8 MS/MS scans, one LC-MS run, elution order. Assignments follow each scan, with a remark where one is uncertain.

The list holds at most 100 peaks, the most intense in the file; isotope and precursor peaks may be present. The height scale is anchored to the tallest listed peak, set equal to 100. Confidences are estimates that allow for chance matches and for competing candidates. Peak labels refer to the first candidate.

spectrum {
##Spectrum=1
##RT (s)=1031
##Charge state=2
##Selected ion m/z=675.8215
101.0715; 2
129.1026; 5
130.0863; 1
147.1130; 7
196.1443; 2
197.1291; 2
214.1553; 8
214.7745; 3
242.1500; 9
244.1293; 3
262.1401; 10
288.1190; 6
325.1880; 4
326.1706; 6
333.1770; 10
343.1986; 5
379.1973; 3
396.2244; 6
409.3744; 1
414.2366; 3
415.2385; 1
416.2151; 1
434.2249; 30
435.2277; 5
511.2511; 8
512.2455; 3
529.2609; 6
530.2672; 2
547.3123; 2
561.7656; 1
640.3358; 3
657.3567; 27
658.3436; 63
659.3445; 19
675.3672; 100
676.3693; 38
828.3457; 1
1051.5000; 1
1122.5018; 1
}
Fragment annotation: none made
Best candidate: no reliable match
Measured neutral mass: 1349.628 Da

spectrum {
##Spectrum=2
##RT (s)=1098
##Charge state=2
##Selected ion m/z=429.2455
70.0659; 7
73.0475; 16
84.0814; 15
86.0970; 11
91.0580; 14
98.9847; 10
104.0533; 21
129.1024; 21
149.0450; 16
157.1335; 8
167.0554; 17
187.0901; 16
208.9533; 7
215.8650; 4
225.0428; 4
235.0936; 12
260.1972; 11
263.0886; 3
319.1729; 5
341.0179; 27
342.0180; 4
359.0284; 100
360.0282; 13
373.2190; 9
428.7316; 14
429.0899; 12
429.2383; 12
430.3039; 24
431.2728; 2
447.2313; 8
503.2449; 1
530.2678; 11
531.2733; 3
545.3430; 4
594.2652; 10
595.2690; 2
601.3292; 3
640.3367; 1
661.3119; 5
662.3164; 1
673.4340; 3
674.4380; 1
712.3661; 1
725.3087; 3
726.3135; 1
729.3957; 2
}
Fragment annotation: P immonium = 70.0659, K-17 immonium = 84.0814, L/I immonium = 86.0970, y_3 = 373.2190, y_5 = 601.3292, y_6-17 = 712.3661, y_6 = 729.3957
Best candidate: KQLDPTR
Est. probability: 0.60
Other contenders: none found
Measured neutral mass: 856.476 Da
Likely also present: MMM[+15.9949]QSGR (2+), giving b_2 = 263.0886, y_3 = 319.1729, y_4 = 447.2313, y_5 = 594.2652, y_6 = 725.3087

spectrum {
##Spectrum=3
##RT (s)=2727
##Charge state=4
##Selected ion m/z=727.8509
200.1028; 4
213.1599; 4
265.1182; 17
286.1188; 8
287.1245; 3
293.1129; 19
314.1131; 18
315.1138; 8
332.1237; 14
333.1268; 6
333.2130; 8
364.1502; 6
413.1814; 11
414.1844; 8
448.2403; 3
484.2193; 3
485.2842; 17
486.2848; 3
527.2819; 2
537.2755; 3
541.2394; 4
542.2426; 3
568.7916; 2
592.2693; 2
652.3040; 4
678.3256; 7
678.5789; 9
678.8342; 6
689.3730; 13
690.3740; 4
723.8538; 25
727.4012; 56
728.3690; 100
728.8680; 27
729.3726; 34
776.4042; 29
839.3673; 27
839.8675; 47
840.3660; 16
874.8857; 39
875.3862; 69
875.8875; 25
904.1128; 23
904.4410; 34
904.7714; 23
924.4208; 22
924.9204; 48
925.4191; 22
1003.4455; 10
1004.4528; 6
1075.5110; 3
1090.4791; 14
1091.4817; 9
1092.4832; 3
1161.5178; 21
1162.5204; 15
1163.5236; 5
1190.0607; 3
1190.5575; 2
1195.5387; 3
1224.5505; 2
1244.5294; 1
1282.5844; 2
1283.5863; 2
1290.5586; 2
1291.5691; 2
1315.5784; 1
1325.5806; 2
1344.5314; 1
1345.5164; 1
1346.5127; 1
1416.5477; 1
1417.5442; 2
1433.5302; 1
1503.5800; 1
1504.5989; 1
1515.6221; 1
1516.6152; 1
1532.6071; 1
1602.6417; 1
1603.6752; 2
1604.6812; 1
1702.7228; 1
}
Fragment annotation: none made
Best candidate: unknown
Measured neutral mass: 2907.374 Da

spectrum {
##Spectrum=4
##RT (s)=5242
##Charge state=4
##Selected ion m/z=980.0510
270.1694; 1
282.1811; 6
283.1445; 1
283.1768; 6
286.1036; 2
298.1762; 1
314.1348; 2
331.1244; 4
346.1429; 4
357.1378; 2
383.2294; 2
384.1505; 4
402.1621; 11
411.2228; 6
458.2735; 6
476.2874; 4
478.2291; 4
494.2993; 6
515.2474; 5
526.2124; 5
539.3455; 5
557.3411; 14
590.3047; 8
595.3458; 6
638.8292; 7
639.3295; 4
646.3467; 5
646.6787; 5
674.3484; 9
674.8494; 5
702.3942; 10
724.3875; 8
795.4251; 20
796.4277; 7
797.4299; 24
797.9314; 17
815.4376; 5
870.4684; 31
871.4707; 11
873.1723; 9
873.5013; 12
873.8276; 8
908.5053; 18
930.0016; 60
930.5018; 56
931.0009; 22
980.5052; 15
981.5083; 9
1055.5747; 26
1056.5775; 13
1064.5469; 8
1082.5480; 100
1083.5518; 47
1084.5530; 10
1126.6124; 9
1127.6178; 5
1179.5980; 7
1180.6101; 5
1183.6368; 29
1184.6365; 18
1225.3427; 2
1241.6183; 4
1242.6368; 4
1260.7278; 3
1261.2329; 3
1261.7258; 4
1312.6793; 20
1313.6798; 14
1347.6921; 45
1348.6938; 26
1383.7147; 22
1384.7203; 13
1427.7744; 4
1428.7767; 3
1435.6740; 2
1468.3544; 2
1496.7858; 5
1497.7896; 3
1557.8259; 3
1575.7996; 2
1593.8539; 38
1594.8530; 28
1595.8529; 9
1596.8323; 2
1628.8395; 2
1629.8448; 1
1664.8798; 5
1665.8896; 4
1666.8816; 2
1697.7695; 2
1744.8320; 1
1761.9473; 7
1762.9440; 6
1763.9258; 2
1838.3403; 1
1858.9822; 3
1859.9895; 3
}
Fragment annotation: none made
Best candidate: none found
Measured neutral mass: 3916.175 Da
Seems to contain ions of: TVTRVPSEPDPPAPLAEGAFLAETSFLK (3+), giving b_4 = 458.2735, y_4 = 494.2993, b_5 = 557.3411, y_5 = 595.3458, y_6 = 724.3875, y_7 = 795.4251, b_8 = 870.4684, y_8 = 908.5053, y_9 = 1055.5747, b_10 = 1082.5480, y_10 = 1126.6124, b_11 = 1179.5980, y_11 = 1183.6368, y_12 = 1312.6793, b_13 = 1347.6921, y_13 = 1383.7147, b_15 = 1557.8259, y_15 = 1593.8539, y_16 = 1664.8798, y_17 = 1761.9473

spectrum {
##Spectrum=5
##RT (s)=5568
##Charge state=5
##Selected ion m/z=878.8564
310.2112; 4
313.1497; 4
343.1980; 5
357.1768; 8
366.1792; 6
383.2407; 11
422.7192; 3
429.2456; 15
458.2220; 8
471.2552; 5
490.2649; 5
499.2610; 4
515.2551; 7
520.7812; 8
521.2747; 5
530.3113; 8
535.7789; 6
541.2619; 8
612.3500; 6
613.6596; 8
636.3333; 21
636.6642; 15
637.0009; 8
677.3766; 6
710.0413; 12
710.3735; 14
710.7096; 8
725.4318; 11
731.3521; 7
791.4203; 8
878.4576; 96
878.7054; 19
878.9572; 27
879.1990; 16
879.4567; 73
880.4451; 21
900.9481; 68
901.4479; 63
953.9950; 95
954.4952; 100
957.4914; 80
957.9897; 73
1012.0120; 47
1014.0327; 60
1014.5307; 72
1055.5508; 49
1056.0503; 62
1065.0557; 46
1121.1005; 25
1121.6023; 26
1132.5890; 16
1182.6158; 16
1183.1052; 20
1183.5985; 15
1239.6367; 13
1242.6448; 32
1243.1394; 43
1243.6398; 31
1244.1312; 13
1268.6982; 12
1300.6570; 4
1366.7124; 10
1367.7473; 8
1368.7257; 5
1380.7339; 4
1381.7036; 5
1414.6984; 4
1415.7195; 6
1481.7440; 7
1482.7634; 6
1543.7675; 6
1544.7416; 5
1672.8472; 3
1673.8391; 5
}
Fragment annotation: PTN internal = 313.1497, TLQ internal = 343.1980, QDI internal = 357.1768, y_3 = 383.2407, TLQD internal = 458.2220, b_8^2 = 471.2552, b_4 = 499.2610, y_4 = 530.3113, b_9^2 = 535.7789, PTNLD internal = 541.2619, b_5 = 612.3500, y_16^3 = 636.3333, y_16^3+i = 636.6642, y_16^3+2i = 637.0009, y_5 = 677.3766, b_18^3 = 710.0413, b_18^3+i = 710.3735, b_18^3+2i = 710.7096, b_6 = 725.4318, PFSRQD internal = 731.3521, y_6 = 791.4203, b_15^2 = 900.9481, b_15^2+i = 901.4479, y_16^2 = 953.9950, y_16^2+i = 954.4952, b_16^2 = 957.4914, b_16^2+i = 957.9897, b_17^2 = 1014.0327, b_17^2+i = 1014.5307, b_18-18^2 = 1055.5508, b_18-18^2+i = 1056.0503, b_19^2 = 1121.1005, b_19^2+i = 1121.6023, b_21^2 = 1242.6448, b_21^2+i = 1243.1394, b_21^2+2i = 1243.6398, b_21^2+3i = 1244.1312, y_12 = 1481.7440
Best candidate: NLRDLLTDEPFSRQDIITLQDPTNLDKFNVSNFFHVK
Est. probability: 0.90
Other contenders: none found
Modifications: none; Molecular formula: C197H305N53O61; Calculated monoisotopic mass: 4389.2393 Da; Precursor mass error: +1.4 ppm; Measured neutral mass: 4389.246 Da

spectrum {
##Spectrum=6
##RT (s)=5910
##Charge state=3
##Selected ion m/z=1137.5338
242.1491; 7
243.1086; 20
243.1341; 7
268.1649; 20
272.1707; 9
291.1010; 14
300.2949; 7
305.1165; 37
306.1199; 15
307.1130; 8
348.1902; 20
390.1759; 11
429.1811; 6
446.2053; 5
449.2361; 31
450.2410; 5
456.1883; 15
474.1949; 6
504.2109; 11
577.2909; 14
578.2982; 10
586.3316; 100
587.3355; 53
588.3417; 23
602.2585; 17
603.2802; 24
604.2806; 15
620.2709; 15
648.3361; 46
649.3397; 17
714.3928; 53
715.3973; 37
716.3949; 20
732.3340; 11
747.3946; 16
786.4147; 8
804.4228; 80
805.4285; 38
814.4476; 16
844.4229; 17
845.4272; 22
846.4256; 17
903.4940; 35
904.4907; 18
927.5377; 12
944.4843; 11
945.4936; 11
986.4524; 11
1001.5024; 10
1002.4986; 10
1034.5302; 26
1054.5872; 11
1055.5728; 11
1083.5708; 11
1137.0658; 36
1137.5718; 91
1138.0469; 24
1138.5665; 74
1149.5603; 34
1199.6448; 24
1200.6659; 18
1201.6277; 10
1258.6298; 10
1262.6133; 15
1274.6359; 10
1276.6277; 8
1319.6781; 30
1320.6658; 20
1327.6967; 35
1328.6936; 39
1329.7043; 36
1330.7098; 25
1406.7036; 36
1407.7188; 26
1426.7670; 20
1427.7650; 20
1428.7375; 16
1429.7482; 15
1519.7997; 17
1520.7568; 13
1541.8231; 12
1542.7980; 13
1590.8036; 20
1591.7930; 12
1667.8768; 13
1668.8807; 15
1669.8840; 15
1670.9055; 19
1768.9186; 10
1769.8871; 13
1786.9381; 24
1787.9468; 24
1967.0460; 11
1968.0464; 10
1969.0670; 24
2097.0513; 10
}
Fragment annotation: none made
Best candidate: not identified
Measured neutral mass: 3409.580 Da

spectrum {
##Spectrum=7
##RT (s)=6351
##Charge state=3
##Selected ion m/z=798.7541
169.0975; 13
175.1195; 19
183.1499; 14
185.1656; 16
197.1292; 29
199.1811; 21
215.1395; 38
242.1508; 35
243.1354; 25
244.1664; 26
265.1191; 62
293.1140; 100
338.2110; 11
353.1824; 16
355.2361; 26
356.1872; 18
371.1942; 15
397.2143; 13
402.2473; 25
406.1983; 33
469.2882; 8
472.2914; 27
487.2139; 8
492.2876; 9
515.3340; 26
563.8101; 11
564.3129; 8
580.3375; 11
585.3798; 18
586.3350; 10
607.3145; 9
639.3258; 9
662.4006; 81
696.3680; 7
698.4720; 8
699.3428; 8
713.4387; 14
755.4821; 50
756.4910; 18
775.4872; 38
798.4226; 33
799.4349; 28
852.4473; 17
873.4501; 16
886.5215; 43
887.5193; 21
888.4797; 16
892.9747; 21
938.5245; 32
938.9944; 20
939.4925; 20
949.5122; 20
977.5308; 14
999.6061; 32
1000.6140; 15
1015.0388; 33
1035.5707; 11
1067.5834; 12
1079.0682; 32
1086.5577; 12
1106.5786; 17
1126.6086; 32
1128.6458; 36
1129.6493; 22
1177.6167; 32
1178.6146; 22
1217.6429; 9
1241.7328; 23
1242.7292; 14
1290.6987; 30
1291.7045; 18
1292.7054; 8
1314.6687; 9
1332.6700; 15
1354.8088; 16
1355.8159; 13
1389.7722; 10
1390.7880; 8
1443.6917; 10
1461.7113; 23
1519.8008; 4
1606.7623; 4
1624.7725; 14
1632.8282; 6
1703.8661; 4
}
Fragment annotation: none made
Best candidate: no reliable match
Measured neutral mass: 2393.240 Da

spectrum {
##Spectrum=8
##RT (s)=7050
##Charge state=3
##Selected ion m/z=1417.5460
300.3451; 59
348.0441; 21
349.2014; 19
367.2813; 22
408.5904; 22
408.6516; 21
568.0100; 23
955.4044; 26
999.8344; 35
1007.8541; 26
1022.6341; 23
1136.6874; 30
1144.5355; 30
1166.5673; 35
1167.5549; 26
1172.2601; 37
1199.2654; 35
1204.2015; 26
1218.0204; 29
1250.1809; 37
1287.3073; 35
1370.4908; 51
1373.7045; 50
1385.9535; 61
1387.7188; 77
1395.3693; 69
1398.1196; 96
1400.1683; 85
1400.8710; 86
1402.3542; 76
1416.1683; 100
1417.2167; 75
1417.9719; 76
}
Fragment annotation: none made
Best candidate: unassigned
Measured neutral mass: 4249.616 Da

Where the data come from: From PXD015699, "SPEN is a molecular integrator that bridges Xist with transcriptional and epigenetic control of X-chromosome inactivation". The sample analysed here came from Mus musculus. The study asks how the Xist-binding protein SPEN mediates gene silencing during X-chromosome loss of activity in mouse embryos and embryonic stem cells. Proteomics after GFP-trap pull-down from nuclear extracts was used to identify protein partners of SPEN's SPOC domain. Recorded for this sample: material: nuclear extract; extract: GFP-trap immunoprecipitate. Proteolysis was carried out with trypsin. These are HCD spectra acquired on Q Exactive HF-X.